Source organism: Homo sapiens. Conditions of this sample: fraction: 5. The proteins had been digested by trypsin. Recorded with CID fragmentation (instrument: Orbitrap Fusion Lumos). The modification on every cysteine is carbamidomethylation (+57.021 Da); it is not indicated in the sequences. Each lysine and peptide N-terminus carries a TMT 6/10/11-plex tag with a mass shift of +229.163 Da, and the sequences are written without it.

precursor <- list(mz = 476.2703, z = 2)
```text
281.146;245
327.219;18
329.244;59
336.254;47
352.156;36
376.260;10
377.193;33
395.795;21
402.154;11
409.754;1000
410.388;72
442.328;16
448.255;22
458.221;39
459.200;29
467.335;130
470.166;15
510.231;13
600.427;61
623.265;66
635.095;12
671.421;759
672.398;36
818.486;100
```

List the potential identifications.
VLGTAFD
Certainty: 0.99

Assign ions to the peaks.
671.421 [b5+] | 818.486 [b6+] | 329.244 [b1+] | 352.156 [y3+] | 377.193 [int(GTAF)] | 442.328 [b2+] | 510.231 [y5+]

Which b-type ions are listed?
b1, b2, b5 and b6.

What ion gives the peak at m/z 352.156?
m/z 352.156 is identified as y3+, representing the last 3 residues (AFD), charge 1+.

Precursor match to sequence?
The error is -1.6 ppm relative to the theoretical m/z of 476.2711.

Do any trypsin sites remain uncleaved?
None were missed.